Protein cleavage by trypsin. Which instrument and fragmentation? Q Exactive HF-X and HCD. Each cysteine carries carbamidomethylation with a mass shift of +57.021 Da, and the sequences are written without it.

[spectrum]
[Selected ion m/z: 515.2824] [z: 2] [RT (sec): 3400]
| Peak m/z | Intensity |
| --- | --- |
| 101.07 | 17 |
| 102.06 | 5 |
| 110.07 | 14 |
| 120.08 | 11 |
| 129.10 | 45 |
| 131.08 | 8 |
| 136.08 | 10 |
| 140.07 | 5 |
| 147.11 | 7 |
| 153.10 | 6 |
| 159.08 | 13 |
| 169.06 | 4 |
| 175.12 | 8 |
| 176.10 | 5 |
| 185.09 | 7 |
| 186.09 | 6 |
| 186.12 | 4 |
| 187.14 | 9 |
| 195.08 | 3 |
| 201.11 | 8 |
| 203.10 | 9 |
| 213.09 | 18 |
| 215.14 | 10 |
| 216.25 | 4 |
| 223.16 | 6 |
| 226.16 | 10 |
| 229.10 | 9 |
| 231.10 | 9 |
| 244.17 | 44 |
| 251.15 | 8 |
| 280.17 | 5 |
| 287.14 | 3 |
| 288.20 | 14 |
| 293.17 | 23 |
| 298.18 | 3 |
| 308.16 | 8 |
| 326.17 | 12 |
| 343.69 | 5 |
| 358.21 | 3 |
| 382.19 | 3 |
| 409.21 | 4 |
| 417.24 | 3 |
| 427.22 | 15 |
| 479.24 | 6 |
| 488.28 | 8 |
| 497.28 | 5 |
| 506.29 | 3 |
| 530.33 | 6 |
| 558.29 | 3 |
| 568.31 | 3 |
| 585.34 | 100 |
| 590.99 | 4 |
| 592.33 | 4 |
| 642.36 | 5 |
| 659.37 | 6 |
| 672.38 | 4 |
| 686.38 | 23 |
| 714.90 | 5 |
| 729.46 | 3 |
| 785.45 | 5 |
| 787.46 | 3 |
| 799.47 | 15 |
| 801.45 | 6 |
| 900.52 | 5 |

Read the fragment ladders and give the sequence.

Precursor neutral mass is 1028.550 Da (m/z 515.2824, charge state 2+).

Reading the y ions from the C-terminus, with water plus a proton (19.018) as the start:
y1 175.12: +156.10 = R
y2 288.20: +113.08 = L/I
y3 417.24: +129.04 = E
y4 488.28: +71.04 = A
y5 585.34: +97.06 = P
y6 686.38: +101.04 = T
y7 799.47: +113.09 = L/I
y8 900.52: +101.05 = T
Delta (MH+ - last y): 129.04 = E

The matching sequence is ETLTPAELR, which has a calculated mass of 1028.550 Da. The ladders do not distinguish L from I.

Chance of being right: 99%
What each peak is: 102.06 a1, 175.12 y1, 187.14 int. TL-CO, 203.10 a2, 213.09 b2-H2O, 215.14 int. TL, 231.10 b2, 288.20 y2, 293.17 y5++, 326.17 b3-H2O, 343.69 y6++, 417.24 y3, 427.22 b4-H2O, 488.28 y4, 568.31 y5-NH3, 585.34 y5, 686.38 y6, 799.47 y7, 900.52 y8